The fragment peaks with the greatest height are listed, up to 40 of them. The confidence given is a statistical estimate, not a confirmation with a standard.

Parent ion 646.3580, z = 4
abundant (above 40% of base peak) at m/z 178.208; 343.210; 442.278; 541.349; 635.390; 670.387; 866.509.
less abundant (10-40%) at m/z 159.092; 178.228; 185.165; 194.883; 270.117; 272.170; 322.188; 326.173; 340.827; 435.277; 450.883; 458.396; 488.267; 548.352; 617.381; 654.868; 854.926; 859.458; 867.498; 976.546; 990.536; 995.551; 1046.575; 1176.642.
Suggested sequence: LAHILSPWGAEVK[GG]AEPVEVVAPR
How sure: confident, 99%
PTMs: a diglycine remnant of ubiquitin on K13; Mass error: +0.5 ppm; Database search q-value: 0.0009; Protein: Poly [ADP-ribose] polymerase 1 (PARP1, P09874); Protein positions: 474-496; Taxon: Homo sapiens; Observed mass: 2581.403 Da; Termini: one end was not made by the enzyme
Peak annotations: 272.170 y2 | 343.210 y3 | 442.278 y4 | 541.349 y5 | 670.387 y6 | 866.509 y8 | 995.551 y9 | 654.868 y11^2 | 322.188 b3 | 435.277 b4 | 548.352 b5 | 635.390 b6 | 488.267 b9^2 | 1046.575 b10 | 617.381 b6-H2O | 326.173 int(EPV) | 159.092 W immonium

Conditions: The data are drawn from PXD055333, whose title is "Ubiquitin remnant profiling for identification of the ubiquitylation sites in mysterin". Sampled organism(s): Homo sapiens. Sample conditions: strain: HEK293T; material: cells; genotype: mysterin RZ finger mutant (H4509A) overexpression; extract: K-ε-GG ubiquitin remnant peptide enrichment. Enzyme used for proteolysis: trypsin. Mass spectrometer: Orbitrap Fusion Lumos. Fragmentation method: HCD.